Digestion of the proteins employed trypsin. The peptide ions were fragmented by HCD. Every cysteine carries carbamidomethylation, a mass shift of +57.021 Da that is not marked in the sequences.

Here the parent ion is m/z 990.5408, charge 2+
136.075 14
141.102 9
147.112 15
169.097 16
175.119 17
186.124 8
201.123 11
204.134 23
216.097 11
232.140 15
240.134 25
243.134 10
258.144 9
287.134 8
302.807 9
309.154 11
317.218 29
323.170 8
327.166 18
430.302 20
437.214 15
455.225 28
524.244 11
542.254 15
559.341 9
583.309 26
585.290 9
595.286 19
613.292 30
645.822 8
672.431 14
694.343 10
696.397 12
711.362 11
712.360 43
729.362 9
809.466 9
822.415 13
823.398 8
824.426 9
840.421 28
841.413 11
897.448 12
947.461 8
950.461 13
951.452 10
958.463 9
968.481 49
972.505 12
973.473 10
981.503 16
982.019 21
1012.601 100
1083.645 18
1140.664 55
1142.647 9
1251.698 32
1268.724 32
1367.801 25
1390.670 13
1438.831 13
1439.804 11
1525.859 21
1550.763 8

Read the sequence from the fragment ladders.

The uncharged mass of the precursor at m/z 990.5408 (2+) is 1979.067 Da.

Reading from the C-terminal end, the y series starts at water plus a proton (19.018):
y1 147.112: +128.094 = K
y2 204.134: +57.022 = G
y3 317.218: +113.084 = L/I
y4 430.302: +113.084 = L/I
y5 559.341: +129.039 = E
y6 672.431: +113.090 = L/I
y ion 1012.601: +340.170 = an unassigned stretch
y ion 1083.645: +71.044 = A
y ion 1140.664: +57.019 = G
y ion 1268.724: +128.060 = Q
y ion 1367.801: +99.077 = V
y ion 1438.831: +71.030 = A
y ion 1525.859: +87.028 = S
Mass difference, last y ion to MH+: 454.22 = an unassigned stretch

The b series goes from the N-terminus, and its starting value is a proton (1.007):
b2 169.097: +168.090 = a gap (could be A + P, in either order)
b3 240.134: +71.037 = A
b4 327.166: +87.032 = S
b5 455.225: +128.059 = Q
b6 542.254: +87.029 = S
b7 613.292: +71.038 = A
b8 712.360: +99.068 = V
b9 840.421: +128.061 = Q
b10 897.448: +57.027 = G
b11 968.481: +71.033 = A
b ion 1550.763: +582.282 = an unassigned stretch

These steps get as far as (168.090 Da)ASQSAVQGA(340.170 Da)LELLGK, leaving the gaps open. Mass does not tell L from I, so L stands for either.

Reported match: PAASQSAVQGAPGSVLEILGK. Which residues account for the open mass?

168.090: PA, 168.090 by calculation
340.170: PGSV, 340.175 by calculation
Total: 1979.069 Da calculated, 1979.067 Da from the precursor.

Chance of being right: 99%
Assigned peaks: 141.102 a2 | 147.112 y1 | 169.097 b2 | 186.124 y2-H2O | 204.134 y2 | 216.097 internal SQ | 240.134 b3 | 243.134 internal LE | 258.144 internal SAV | 287.134 internal ASQ | 309.154 b4-H2O | 317.218 y3 | 327.166 b4 | 430.302 y4 | 437.214 b5-H2O | 455.225 b5 | 524.244 b6-H2O | 542.254 b6 | 559.341 y5 | 583.309 internal PGSVLE | 595.286 b7-H2O | 613.292 b7 | 672.431 y6 | 694.343 b8-H2O | 712.360 b8 | 822.415 b9-H2O | 823.398 b9-NH3 | 840.421 b9 | 897.448 b10 | 950.461 b11-H2O | 951.452 b11-NH3 | 968.481 b11 | 982.019 precursor-NH3^2 | 1012.601 y10 | 1083.645 y11 | 1140.664 y12 | 1251.698 y13-NH3 | 1268.724 y13 | 1367.801 y14 | 1438.831 y15 | 1525.859 y16 | 1550.763 b17